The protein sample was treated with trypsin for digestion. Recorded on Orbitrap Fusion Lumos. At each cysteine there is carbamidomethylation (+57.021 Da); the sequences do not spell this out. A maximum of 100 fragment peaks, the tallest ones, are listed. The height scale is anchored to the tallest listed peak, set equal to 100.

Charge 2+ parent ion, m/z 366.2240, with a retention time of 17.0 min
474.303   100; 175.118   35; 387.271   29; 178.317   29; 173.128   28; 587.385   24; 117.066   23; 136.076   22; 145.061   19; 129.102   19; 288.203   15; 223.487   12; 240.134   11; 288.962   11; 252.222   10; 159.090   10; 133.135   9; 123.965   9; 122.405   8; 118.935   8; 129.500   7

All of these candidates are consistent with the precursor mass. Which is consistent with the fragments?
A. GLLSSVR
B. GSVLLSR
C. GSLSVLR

C. Per candidate, the matched b and y ions number 1 for A, 3 for B and 6 for C.

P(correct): 0.98
Identified fragments: 117.07: a2; 145.06: b2; 175.12: y1; 240.13: b3-18; 288.20: y2; 387.27: y3; 474.30: y4; 587.39: y5